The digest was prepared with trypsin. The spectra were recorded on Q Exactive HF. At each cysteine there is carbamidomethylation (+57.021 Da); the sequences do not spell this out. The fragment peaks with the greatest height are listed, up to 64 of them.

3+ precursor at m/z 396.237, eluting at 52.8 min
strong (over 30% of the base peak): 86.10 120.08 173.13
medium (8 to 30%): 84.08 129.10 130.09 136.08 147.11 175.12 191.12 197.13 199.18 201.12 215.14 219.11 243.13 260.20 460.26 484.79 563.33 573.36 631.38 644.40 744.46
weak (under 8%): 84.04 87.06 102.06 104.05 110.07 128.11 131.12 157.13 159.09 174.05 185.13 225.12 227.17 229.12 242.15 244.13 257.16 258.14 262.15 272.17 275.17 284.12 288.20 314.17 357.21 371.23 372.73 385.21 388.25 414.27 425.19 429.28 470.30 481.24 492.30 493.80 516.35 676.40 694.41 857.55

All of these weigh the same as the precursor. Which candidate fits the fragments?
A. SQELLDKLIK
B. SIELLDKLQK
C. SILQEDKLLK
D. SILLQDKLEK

Answer: B
Per candidate, the matched b and y ions number 2 for A, 11 for B, 4 for C and 3 for D.

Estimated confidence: 0.90
Fragment ions:
84.04 immonium E-H2O
84.08 immonium K-NH3
86.10 immonium L/I
102.06 immonium E
129.10 y1-H2O
130.09 y1-NH3
147.11 y1
173.13 a2
199.18 int LL-CO
201.12 b2
215.14 int IE-CO
225.12 int IE-H2O
227.17 int LL
229.12 int LD
242.15 int LQ
243.13 int IE
244.13 int DK
257.16 y2-H2O
258.14 y2-NH3
275.17 y2
357.21 int LDK
371.23 y3-NH3
372.73 y6^2
388.25 y3
429.28 y7^2
470.30 int LLDK
484.79 y8-H2O^2
493.80 y8^2
516.35 y4
631.38 y5
744.46 y6
857.55 y7